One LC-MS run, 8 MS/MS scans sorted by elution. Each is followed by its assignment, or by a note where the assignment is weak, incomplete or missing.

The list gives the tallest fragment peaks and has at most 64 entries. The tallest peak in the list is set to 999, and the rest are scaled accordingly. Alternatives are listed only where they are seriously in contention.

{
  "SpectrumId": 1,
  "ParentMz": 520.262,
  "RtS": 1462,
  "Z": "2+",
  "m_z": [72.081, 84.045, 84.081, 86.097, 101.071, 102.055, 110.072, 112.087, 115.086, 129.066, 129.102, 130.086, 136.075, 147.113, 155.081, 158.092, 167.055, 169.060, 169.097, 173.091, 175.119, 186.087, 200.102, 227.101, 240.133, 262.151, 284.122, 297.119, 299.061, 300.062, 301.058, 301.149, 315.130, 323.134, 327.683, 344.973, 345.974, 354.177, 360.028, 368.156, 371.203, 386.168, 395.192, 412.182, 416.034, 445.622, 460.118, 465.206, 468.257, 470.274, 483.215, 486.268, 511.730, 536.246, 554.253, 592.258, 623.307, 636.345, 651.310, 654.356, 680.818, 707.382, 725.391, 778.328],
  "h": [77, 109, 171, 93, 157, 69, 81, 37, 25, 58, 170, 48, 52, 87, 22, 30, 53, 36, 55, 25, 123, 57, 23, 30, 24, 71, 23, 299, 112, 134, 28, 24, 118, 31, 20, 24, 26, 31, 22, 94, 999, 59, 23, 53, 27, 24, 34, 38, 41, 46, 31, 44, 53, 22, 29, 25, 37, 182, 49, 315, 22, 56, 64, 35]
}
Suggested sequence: EGQAPAPP(+15.99)TR - 40%; EGQAPAP(+15.99)PTR - 30%
The fragments leave the site open.
Precursor neutral mass: 1038.509 Da
Ion assignments, taking the likeliest candidate: 175.119 y1, 486.268 y4, 654.356 y6, 327.683 y6^2+, 725.391 y7, 315.130 b3, 386.168 b4, 483.215 b5, 554.253 b6, 651.310 b7, 158.092 y1-NH3, 371.203 y3-H2O, 468.257 y4-H2O, 636.345 y6-H2O, 707.382 y7-H2O, 169.060 b2-H2O, 297.119 b3-H2O, 368.156 b4-H2O, 465.206 b5-H2O, 536.246 b6-H2O, 102.055 a1, 169.097 int. AP, 186.087 int. GQ, 200.102 int. QA, 240.133 int. APA, 354.177 int. GQAP, 84.045 imm. E-H2O, 101.071 imm. Q, 112.087 imm. R-NH3

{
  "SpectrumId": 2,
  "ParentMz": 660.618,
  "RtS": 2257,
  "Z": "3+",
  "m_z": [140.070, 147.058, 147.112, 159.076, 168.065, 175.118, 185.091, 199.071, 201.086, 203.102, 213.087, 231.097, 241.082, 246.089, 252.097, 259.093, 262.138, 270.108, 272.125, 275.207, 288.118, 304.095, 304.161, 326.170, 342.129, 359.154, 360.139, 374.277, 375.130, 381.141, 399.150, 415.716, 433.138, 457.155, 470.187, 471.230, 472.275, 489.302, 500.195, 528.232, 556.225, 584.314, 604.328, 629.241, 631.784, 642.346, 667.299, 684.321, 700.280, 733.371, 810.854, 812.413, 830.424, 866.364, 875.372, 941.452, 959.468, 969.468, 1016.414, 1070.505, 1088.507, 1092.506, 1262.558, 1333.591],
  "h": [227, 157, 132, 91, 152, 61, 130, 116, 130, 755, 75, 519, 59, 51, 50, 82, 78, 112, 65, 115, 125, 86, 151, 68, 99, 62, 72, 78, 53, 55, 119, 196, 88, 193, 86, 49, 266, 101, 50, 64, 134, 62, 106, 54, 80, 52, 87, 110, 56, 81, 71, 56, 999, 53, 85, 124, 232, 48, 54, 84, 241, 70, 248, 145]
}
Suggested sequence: TEESAEAC(+71.04)EEPEDDVKK - 90%
Protein: ATP-dependent RNA helicase DDX18 (Ddx18, Q8K363)
Species: Mus musculus
Precursor neutral mass: 1978.832 Da
Ion assignments: 147.112 y1, 275.207 y2, 374.277 y3, 489.302 y4, 604.328 y5, 733.371 y6, 830.424 y7, 415.716 y7^2+, 959.468 y8, 1088.507 y9, 1262.558 y10, 631.784 y10^2+, 1333.591 y11, 667.299 y11^2+, 810.854 y14^2+, 875.372 y15^2+, 231.097 b2, 360.139 b3, 472.275 y4-NH3, 812.413 y7-H2O, 941.452 y8-H2O, 471.230 y8-H2O^2+, 1070.505 y9-H2O, 866.364 y15-H2O^2+, 213.087 b2-H2O, 342.129 b3-H2O, 500.195 b5-H2O, 629.241 b6-H2O, 700.280 b7-H2O, 203.102 a2, 159.076 int. SA, 201.086 int. AE, 241.082 int. EE-H2O, 246.089 int. AC(+71.04), 259.093 int. EE, 270.108 int. ESA-H2O, 272.125 int. AEA, 288.118 int. ESA, 304.095 int. C(+71.04)E, 359.154 int. SAEA, 375.130 int. EAC(+71.04), 433.138 int. C(+71.04)EE, 457.155 int. PEDD, 556.225 int. PEDDV, 684.321 int. PEDDVK

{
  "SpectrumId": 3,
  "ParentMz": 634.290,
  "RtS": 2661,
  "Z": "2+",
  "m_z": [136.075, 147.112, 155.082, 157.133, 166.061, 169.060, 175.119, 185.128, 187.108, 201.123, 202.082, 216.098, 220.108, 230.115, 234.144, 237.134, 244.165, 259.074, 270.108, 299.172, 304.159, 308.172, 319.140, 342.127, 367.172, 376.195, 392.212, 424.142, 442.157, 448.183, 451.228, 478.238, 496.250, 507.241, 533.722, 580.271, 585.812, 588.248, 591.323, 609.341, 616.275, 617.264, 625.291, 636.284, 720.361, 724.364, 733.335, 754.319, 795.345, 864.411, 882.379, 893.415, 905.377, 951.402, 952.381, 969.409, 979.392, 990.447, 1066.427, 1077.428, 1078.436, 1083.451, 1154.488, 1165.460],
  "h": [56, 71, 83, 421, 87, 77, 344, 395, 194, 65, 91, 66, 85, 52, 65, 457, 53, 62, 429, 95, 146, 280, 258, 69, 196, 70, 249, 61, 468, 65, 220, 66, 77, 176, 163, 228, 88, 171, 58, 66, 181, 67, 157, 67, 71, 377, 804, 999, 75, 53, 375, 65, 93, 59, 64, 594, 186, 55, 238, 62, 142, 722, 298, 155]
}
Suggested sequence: LANSQC(+71.04)EFER - 75%
Precursor neutral mass: 1266.565 Da
Ion assignments: 175.119 y1, 304.159 y2, 451.228 y3, 580.271 y4, 754.319 y5, 882.379 y6, 969.409 y7, 1083.451 y8, 1154.488 y9, 185.128 b2, 299.172 b3, 951.402 y7-H2O, 952.381 y7-NH3, 1066.427 y8-NH3, 533.722 y8-NH3^2+, 496.250 b5-H2O, 157.133 a2, 625.291 p-H2O^2+, 202.082 int. NS, 216.098 int. SQ

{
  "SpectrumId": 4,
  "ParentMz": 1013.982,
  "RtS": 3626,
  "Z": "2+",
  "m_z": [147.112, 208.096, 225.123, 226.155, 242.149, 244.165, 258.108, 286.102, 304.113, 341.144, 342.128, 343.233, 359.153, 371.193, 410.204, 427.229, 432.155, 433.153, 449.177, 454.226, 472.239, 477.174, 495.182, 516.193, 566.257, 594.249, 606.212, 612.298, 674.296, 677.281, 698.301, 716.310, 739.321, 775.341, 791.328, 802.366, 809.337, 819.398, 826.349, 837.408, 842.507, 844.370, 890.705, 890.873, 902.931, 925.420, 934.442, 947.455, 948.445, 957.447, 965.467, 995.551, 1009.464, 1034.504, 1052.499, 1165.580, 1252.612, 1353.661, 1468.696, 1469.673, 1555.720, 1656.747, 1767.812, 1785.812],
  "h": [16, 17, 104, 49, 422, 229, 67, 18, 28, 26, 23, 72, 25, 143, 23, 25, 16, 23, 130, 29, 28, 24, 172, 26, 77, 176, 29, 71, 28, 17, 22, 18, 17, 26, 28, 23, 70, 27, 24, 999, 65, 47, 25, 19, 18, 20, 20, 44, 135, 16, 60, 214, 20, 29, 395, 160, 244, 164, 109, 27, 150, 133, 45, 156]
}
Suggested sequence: LQETSDTSLSQPQN(-17.03)GDVPK - 70%
Precursor neutral mass: 2025.949 Da
Ion assignments: 147.112 y1, 244.165 y2, 343.233 y3, 612.298 y6, 837.408 y8, 965.467 y9, 1052.499 y10, 1165.580 y11, 1252.612 y12, 1353.661 y13, 1468.696 y14, 1555.720 y15, 1785.812 y17, 957.447 y18^2+, 242.149 b2, 371.193 b3, 472.239 b4, 674.296 b6, 775.341 b7, 226.155 y2-H2O, 819.398 y8-H2O, 947.455 y9-H2O, 948.445 y9-NH3, 1767.812 y17-H2O, 225.123 b2-NH3, 454.226 b4-H2O, 844.370 b8-H2O, 258.108 int. QE, 286.102 int. TSD-H2O, 304.113 int. TSD, 341.144 int. QET-H2O, 359.153 int. QET, 433.153 int. ETSD, 495.182 int. PQN(-17.03)GD, 594.249 int. PQN(-17.03)GDV

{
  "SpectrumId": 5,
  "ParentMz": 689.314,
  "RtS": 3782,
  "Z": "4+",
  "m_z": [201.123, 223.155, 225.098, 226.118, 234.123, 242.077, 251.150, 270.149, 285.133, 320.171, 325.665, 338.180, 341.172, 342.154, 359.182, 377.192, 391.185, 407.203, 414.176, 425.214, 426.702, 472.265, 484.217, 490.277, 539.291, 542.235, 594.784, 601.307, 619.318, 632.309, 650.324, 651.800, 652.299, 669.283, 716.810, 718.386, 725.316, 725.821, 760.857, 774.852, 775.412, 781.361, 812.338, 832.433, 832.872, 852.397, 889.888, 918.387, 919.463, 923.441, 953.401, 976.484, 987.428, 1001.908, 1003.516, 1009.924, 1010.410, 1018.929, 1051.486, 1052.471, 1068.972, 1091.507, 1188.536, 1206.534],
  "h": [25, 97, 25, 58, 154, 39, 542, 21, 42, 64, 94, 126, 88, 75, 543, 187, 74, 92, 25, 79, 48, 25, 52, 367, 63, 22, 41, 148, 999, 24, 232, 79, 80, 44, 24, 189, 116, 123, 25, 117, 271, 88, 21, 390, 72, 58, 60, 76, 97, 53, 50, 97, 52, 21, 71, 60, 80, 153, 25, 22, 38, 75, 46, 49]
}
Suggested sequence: LHSSPQMAAQHNM(+15.99)VDDGSGGVEIW(+15.99)R - 75%
Precursor neutral mass: 2753.227 Da
Ion assignments: 377.192 y2, 490.277 y3, 619.318 y4, 718.386 y5, 775.412 y6, 832.433 y7, 919.463 y8, 976.484 y9, 1091.507 y10, 1206.534 y11, 987.428 y18^2+, 251.150 b2, 338.180 b3, 425.214 b4, 650.324 b6, 325.665 b6^2+, 781.361 b7, 391.185 b7^2+, 852.397 b8, 426.702 b8^2+, 923.441 b9, 1051.486 b10, 1188.536 b11, 594.784 b11^2+, 651.800 b12^2+, 725.316 b13^2+, 774.852 b14^2+, 889.888 b16^2+, 918.387 b17^2+, 1018.929 b20^2+, 359.182 y2-H2O, 472.265 y3-H2O, 601.307 y4-H2O, 320.171 b3-H2O, 407.203 b4-H2O, 632.309 b6-H2O, 716.810 b13-NH3^2+, 953.401 b18-NH3^2+, 1009.924 b20-H2O^2+, 1010.410 b20-NH3^2+, 223.155 a2, 225.098 int. HS, 226.118 int. PQ, 652.299 b12^2+ isotope, 725.821 b13^2+ isotope

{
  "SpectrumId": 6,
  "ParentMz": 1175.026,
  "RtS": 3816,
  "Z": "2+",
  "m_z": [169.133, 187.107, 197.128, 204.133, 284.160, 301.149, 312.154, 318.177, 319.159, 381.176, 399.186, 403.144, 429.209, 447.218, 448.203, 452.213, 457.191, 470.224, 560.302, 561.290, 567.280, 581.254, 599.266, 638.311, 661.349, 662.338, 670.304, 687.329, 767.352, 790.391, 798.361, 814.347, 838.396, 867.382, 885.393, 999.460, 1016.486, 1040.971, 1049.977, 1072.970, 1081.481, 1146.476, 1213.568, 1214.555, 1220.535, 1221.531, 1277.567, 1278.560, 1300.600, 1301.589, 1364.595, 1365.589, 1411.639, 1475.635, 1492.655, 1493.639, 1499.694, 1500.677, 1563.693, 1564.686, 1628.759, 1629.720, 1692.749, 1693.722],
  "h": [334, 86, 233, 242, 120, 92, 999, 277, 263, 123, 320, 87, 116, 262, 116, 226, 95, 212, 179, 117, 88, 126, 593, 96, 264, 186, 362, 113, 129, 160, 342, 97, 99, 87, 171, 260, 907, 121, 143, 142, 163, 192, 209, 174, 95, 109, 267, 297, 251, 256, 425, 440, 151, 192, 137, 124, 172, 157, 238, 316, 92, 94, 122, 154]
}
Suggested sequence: SVPVDSAEAQSGGM(+15.99)PEETLENGK via the M+1 peak - 70%; SVPVDSAEAQ(+0.98)SGGM(+15.99)PEETLENGK - 20%
Either deamidation, or the instrument picked a heavier isotope.
Protein: ATP-dependent RNA helicase DDX18 (Ddx18, Q8K363)
Species: Mus musculus
Precursor neutral mass: 2348.037 Da (M+1 peak)
Ion assignments, taking the likeliest candidate: 204.133 y2, 318.177 y3, 447.218 y4, 560.302 y5, 661.349 y6, 790.391 y7, 1016.486 y9, 1220.535 y11, 1277.567 y12, 1364.595 y13, 1492.655 y14, 1563.693 y15, 1081.481 y21^2+, 187.107 b2, 284.160 b3, 301.149 y3-NH3, 429.209 y4-H2O, 999.460 y9-NH3, 1213.568 y12-CH4SO, 1300.600 y13-CH4SO, 1475.635 y14-NH3, 1499.694 y15-CH4SO, 1072.970 y21-NH3^2+, 567.280 b6-H2O, 638.311 b7-H2O, 767.352 b8-H2O, 838.396 b9-H2O, 312.154 int. PVD, 399.186 int. PVDS, 403.144 int. DSAE, 457.191 int. PEET, 470.224 int. PVDSA, 599.266 int. PVDSAE, 1221.531 y11 isotope, 1278.560 y12 isotope, 1365.589 y13 isotope, 1564.686 y15 isotope

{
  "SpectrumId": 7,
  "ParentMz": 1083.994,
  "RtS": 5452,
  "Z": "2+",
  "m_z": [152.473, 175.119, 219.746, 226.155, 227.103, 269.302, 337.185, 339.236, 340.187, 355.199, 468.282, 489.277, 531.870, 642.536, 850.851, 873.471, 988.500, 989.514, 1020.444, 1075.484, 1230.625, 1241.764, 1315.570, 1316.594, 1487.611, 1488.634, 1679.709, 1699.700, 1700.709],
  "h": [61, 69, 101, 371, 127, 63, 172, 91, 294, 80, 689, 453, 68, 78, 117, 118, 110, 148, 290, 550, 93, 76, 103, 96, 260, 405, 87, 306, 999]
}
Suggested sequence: KPELPDGDN(-17.03)DDDVVADISNR - 35%
Precursor neutral mass: 2165.973 Da
Ion assignments: 175.119 y1, 489.277 y4, 873.471 y8, 988.500 y9, 1315.570 y12, 1487.611 y14, 1699.700 y16, 226.155 b2, 355.199 b3, 468.282 b4, 337.185 b3-H2O, 1075.484 p-NH3^2+, 227.103 int. PE, 340.187 int. PEL

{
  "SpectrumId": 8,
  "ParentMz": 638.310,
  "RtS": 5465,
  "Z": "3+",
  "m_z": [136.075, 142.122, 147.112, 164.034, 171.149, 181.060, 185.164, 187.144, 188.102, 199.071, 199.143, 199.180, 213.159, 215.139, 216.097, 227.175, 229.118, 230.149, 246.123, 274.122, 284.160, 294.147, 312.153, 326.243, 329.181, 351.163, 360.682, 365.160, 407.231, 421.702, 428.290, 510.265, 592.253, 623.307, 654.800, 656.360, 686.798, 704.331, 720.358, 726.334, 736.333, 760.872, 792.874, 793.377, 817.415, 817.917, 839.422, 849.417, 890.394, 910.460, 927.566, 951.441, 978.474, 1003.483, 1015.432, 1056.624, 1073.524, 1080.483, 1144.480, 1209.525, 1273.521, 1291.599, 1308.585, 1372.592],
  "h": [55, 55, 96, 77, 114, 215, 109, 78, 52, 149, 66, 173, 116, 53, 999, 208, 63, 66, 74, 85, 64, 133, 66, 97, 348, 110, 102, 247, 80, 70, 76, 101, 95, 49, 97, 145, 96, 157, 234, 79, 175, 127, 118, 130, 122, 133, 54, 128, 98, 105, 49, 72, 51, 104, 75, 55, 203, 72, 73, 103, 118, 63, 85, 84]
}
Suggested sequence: SQLIVVEEGSEPSELM(+15.99)K, carrying a sodium ion in place of a proton (+21.982 Da) at an undetermined site - 90%
Protein: Scinderin (Scin, Q60604)
Species: Mus musculus
Precursor neutral mass: 1911.908 Da
Ion assignments: 147.112 y1, 294.147 y2, 407.231 y3, 623.307 y5, 312.153 y5^2+, 720.358 y6, 360.682 y6^2+, 1144.480 y10, 1273.521 y11, 1372.592 y12, 686.798 y12^2+, 736.333 y13^2+, 792.874 y14^2+, 216.097 b2, 329.181 b3, 230.149 y2-CH4SO, 656.360 y6-CH4SO, 1080.483 y10-CH4SO, 1209.525 y11-CH4SO, 1308.585 y12-CH4SO, 654.800 y12-CH4SO^2+, 704.331 y13-CH4SO^2+, 760.872 y14-CH4SO^2+, 199.071 b2-NH3, 188.102 a2, 171.149 int. VV-CO, 185.164 int. IV-CO, 199.143 int. VV, 199.180 int. LI-CO, 213.159 int. IV, 227.175 int. LI, 229.118 int. VE, 326.243 int. LIV, 793.377 y14^2+ isotope

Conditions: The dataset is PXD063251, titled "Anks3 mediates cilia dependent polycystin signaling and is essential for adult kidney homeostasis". Material from Mus musculus was analysed. Conditions of this sample: strain: Pkd1 flox/flox; Pax8rtTA; TetOCre; material: primary kidney cell culture; extract: anti-Anks3 immunoprecipitate, 75 kDa gel band. Digestion: trypsin. Note that the instrument was Q Exactive Plus.